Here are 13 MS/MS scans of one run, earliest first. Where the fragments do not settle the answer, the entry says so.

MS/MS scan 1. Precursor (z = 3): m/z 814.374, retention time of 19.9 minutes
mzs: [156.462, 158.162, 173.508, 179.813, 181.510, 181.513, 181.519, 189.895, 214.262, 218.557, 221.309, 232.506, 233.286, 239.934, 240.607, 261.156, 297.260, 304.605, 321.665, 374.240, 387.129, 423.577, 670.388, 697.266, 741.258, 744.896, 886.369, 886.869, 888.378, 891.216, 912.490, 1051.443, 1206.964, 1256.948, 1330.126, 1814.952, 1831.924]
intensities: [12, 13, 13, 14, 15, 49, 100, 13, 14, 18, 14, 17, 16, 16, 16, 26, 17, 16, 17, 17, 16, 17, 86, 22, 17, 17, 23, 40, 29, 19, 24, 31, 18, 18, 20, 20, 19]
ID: GAASNRSDEYGGGGSYNQPAAGLNK
Reliability: highly likely, 90%
Explained peaks: y2 = 261.156, y3 = 374.240, y7 = 670.388, b18++ = 886.369, b18++ M+1 = 886.869, b9 = 888.378, y9 = 912.490, b10 = 1051.443

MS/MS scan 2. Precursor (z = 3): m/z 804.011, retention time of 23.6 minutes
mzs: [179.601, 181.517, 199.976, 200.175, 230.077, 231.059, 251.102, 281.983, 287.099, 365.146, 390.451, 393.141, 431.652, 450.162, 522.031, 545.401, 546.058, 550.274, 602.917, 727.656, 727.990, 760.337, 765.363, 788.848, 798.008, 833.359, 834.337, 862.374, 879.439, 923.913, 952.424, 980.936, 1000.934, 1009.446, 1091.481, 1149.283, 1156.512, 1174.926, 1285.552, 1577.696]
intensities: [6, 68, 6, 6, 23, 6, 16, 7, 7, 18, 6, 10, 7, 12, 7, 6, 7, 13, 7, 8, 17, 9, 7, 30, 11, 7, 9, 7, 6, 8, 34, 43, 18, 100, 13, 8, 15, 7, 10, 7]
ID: GGDYGGGGNVGPHEGGGGYSQGGGFGR
Reliability: highly likely, 90%
Explained peaks: b3 = 230.077, int(YS) = 251.102, a4 = 365.146, b4 = 393.141, b5 = 450.162, y6 = 550.274, y24+++ = 727.656, y24+++ M+1 = 727.990, y16++ = 760.337, y8 = 765.363, y17++ = 788.848, parent-H2O+++ = 798.008, b10 = 834.337, y20++ = 923.913, y21++ = 952.424, y22++ = 980.936, y23-NH3++ = 1000.934, y23++ = 1009.446, y13 = 1156.512, y14 = 1285.552

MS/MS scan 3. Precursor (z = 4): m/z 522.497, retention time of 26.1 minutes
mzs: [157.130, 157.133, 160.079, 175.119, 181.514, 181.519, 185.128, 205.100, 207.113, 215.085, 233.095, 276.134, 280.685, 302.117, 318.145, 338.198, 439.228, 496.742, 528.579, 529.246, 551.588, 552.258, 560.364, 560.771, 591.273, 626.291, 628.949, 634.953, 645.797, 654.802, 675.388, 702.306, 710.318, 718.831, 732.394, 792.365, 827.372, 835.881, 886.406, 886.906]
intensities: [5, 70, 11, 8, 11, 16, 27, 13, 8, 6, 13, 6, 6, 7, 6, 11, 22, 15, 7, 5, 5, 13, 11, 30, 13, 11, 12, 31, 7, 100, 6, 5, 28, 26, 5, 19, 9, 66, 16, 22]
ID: AIMTSFQGMQDSDDKTRR
Reliability: almost certain, 99%
Explained peaks: a2 = 157.133, y1 = 175.119, b2 = 185.128, int(MT-CO) = 205.100, int(MT-H2O) = 215.085, int(MT) = 233.095, int(FQ) = 276.134, y4++ = 280.685, y5++ = 338.198, y7++ = 439.228, y8++ = 496.742, y13+++ = 528.579, y9-NH3++ = 552.258, y4 = 560.364, y9++ = 560.771, y15+++ = 591.273, y10++ = 626.291, y16+++ = 634.953, y11-H2O++ = 645.797, y11++ = 654.802, y5 = 675.388, y12-NH3++ = 710.318, y12++ = 718.831, y13++ = 792.365, y14-NH3++ = 827.372, y14++ = 835.881, y15++ = 886.406, y15++ M+1 = 886.906

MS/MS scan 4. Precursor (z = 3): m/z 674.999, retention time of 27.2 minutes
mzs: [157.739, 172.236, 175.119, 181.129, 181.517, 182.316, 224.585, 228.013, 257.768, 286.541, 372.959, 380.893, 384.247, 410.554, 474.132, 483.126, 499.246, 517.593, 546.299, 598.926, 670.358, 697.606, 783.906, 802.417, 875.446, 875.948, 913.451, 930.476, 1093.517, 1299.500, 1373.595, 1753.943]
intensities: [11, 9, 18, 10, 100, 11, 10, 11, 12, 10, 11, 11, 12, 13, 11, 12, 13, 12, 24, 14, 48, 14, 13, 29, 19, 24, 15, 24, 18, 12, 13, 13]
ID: GDTPSPEPGALAQQQQTAAR
Reliability: highly likely, 90%
Explained peaks: y1 = 175.119, y5 = 546.299, y13++ = 670.358, y7 = 802.417, y17++ = 875.446, y17++ M+1 = 875.948, y8-NH3 = 913.451, y8 = 930.476, b12 = 1093.517

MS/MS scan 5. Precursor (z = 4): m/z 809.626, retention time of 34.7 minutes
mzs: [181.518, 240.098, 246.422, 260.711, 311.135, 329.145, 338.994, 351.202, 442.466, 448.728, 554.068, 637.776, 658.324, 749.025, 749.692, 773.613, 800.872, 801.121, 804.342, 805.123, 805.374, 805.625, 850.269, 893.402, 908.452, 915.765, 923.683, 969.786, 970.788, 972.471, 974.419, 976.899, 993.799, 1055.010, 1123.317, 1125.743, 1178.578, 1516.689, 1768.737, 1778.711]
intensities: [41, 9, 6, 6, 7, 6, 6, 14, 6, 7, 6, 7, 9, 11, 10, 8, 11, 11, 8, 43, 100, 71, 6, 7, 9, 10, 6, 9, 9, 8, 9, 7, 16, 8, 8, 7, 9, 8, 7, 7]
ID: EQAYKDAADHYENAWKHENQASAQVGFK
Reliability: about even, 60%
Could also be: none of these (about even, 40%)
Explained peaks: b2-H2O = 240.098, b3-H2O = 311.135, b3 = 329.145, y3 = 351.202, b11-H2O++ = 637.776, y12++ = 658.324, parent-H2O++++ = 805.123, parent-NH3++++ = 805.374, parent-NH3++++ M+1 = 805.625, y25+++ = 969.786, y17++ = 972.471, b9-H2O = 974.419, y11 = 1178.578

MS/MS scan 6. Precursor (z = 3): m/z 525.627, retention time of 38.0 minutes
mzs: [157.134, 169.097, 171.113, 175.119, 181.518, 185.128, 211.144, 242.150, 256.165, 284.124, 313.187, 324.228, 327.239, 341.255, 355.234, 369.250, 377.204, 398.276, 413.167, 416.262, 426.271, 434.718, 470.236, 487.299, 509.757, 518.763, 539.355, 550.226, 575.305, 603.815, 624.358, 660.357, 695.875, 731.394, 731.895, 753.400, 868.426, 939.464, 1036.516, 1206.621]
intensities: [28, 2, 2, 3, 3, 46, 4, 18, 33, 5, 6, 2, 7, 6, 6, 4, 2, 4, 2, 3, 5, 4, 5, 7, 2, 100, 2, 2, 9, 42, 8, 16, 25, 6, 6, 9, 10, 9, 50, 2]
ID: LAALGLPADEHAQLR
Reliability: almost certain, 99%
Explained peaks: a2 = 157.134, int(PA) = 169.097, int(LG) = 171.113, y1 = 175.119, b2 = 185.128, int(LP) = 211.144, int(QL) = 242.150, b3 = 256.165, int(PAD) = 284.124, int(AQL) = 313.187, a4 = 341.255, int(ALGL) = 355.234, b4 = 369.250, y6++ = 377.204, a5 = 398.276, int(PADE) = 413.167, y3 = 416.262, b5 = 426.271, y7++ = 434.718, y8++ = 470.236, y4 = 487.299, y9-H2O++ = 509.757, y9++ = 518.763, b6 = 539.355, int(PADEH) = 550.226, y10++ = 575.305, y11++ = 603.815, y5 = 624.358, y12++ = 660.357, y13++ = 695.875, y14++ = 731.394, y14++ M+1 = 731.895, y6 = 753.400, y7 = 868.426, y8 = 939.464, y9 = 1036.516, y11 = 1206.621

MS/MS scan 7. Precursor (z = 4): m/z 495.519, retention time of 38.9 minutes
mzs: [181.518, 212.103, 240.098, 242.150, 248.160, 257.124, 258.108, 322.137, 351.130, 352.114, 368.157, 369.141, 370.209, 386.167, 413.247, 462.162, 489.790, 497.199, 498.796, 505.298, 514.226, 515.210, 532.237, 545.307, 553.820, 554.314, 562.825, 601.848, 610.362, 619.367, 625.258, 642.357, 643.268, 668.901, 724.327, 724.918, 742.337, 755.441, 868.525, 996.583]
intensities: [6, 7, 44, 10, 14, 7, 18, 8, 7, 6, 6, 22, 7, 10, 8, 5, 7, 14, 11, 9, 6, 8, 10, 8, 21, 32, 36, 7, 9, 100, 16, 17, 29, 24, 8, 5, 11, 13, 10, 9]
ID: EQEQQVLQQLLHKETK
Reliability: almost certain, 99%
Explained peaks: b2-H2O = 240.098, int(LQ) = 242.150, y2 = 248.160, int(QQ) = 257.124, b2 = 258.108, int(QEQ-H2O) = 368.157, b3-H2O = 369.141, int(LQQ) = 370.209, int(QEQ) = 386.167, y10+++ = 413.247, y8-H2O++ = 489.790, b4-H2O = 497.199, y8++ = 498.796, y4 = 505.298, int(QEQQ) = 514.226, b4 = 515.210, y9-H2O++ = 553.820, y9-NH3++ = 554.314, y9++ = 562.825, y10-H2O++ = 610.362, y10++ = 619.367, b5-H2O = 625.258, y5 = 642.357, b5 = 643.268, y11++ = 668.901, b6-H2O = 724.327, b6 = 742.337, y6 = 755.441, y7 = 868.525, y8 = 996.583

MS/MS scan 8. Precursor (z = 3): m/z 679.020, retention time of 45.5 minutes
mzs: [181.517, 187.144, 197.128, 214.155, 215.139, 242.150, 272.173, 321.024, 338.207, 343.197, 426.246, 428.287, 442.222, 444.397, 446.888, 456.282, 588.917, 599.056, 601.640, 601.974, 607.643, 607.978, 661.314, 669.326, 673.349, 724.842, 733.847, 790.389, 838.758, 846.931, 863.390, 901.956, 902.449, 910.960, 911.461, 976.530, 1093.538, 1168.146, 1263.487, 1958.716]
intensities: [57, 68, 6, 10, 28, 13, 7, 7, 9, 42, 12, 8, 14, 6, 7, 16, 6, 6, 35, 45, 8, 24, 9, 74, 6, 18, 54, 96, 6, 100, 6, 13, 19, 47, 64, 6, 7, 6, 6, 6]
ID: TLQIIEPELDEDGRPGPR
Reliability: highly likely, 90%
Explained peaks: a2 = 187.144, b2-H2O = 197.128, int(LQ-CO) = 214.155, b2 = 215.139, int(LQ) = 242.150, y2 = 272.173, b3 = 343.197, y4 = 426.246, a4 = 428.287, y8++ = 442.222, b4 = 456.282, y16+++ = 607.643, y12++ = 669.326, parent-NH3+++ = 673.349, y13-H2O++ = 724.842, y13++ = 733.847, y14++ = 790.389, y15++ = 846.931, y16-H2O++ = 901.956, y16-NH3++ = 902.449, y16++ = 910.960, y16++ M+1 = 911.461, y10-H2O = 1093.538

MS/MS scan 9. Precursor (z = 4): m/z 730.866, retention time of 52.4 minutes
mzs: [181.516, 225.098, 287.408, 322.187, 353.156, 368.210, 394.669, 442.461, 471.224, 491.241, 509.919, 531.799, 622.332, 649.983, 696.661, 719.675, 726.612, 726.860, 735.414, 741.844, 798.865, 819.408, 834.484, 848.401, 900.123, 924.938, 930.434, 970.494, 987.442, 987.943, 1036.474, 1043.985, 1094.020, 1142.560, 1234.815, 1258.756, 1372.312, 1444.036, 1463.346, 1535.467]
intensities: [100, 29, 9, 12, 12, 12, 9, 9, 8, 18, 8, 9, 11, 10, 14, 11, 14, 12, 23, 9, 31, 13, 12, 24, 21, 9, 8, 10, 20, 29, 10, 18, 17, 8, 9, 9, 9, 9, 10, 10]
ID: SHQLGVLVLDYVNEEKDGTTRDEFR
Reliability: almost certain, 99%
Explained peaks: b2 = 225.098, y2 = 322.187, b3 = 353.156, b7++ = 368.210, y8++ = 491.241, b10++ = 531.799, b6 = 622.332, parent-NH3++++ = 726.612, parent-NH3++++ M+1 = 726.860, b7 = 735.414, y12++ = 741.844, y13++ = 798.865, b8 = 834.484, y14++ = 848.401, b17++ = 970.494, y16++ = 987.442, y16++ M+1 = 987.943, y17++ = 1043.985

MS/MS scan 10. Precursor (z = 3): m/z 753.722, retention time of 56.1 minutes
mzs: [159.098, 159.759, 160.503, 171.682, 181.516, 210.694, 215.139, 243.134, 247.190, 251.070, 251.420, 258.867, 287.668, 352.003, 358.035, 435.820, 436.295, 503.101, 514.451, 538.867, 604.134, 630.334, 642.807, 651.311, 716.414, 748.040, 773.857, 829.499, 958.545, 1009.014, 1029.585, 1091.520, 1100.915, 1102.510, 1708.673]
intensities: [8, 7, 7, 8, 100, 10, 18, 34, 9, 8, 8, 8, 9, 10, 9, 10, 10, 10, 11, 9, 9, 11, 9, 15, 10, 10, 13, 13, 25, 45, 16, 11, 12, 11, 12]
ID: LEASSREPMTQAEIEDLVLK
Reliability: highly likely, 90%
Explained peaks: a2 = 215.139, b2 = 243.134, b12++ = 651.311, y6 = 716.414, parent-NH3+++ = 748.040, y7 = 829.499, y8 = 958.545, y18++ = 1009.014, y9 = 1029.585, b10 = 1102.510

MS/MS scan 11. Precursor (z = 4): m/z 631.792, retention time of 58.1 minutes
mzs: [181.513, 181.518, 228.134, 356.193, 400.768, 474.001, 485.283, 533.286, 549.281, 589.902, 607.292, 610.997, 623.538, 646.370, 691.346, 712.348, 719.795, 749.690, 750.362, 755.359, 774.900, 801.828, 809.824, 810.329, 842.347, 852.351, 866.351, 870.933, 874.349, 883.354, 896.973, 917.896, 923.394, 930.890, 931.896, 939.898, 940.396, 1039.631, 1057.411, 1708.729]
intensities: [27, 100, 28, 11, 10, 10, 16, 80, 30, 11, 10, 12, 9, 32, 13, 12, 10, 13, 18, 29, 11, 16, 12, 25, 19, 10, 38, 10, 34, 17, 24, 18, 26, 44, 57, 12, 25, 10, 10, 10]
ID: EMEAEM[+15.9949]ARREEEEELINMLR
Reliability: about even, 60%
Could also be: EM[+15.9949]EAEMARREEEEELINMLR (less likely, 30%)
The doubt is over which residue is modified.
Explained peaks for the first candidate: y4 = 533.286, y5 = 646.370, y17+++ = 712.348, y18+++ = 755.359, b13-H2O++ = 809.824, b14-H2O++ = 874.349, b14++ = 883.354, b15-H2O++ = 930.890, b15++ = 939.898, b15++ M+1 = 940.396

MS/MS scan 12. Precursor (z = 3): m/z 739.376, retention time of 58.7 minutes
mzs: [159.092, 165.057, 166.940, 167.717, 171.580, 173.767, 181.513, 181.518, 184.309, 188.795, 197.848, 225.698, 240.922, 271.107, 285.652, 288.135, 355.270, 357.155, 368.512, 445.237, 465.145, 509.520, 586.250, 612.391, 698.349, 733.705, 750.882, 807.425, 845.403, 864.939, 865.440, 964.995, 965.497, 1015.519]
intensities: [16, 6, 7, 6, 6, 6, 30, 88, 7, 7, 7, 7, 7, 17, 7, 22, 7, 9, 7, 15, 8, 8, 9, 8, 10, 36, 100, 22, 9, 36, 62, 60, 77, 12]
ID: WTSIDIPASQLDGDRLC[+57.0215]IR
Reliability: highly likely, 90%
Explained peaks: imm W = 159.092, b2 = 288.135, b3-H2O = 357.155, y7++ = 445.237, b6-H2O = 698.349, parent-NH3+++ = 733.705, y13++ = 750.882, y14++ = 807.425, y15++ = 864.939, y15++ M+1 = 865.440, y17++ = 964.995, y17++ M+1 = 965.497, y18++ = 1015.519

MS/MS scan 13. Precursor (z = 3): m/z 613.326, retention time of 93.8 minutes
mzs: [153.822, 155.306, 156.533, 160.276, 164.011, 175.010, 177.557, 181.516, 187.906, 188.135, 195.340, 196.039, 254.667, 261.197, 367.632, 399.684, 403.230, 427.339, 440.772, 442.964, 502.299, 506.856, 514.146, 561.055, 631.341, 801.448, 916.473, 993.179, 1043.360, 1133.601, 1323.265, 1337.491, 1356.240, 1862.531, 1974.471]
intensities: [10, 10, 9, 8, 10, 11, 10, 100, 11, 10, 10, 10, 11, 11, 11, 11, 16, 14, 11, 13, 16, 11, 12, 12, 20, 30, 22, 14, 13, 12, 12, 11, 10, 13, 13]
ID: YTIFGQVIDGLEVLDR
Reliability: highly likely, 90%
Explained peaks: y3 = 403.230, y4 = 502.299, y5 = 631.341, y7 = 801.448, y8 = 916.473

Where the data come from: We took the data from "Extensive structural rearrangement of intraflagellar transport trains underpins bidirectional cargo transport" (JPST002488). The sample material stems from Chlamydomonas reinhardtii. Sample conditions: strain: CC-4422 (dhc1b-3, mt+); genotype: dhc1b-3 temperature-sensitive dynein-2 heavy chain mutant; material: cilia; treatment: 34 °C for 10 hours, in situ DSSO cross-linking; medium: Tris-acetate-phosphate (TAP); extract: DSSO cross-linked peptides, size exclusion chromatography fraction; fraction: SEC C4. Proteolysis was carried out with trypsin. Instrument: Orbitrap Eclipse.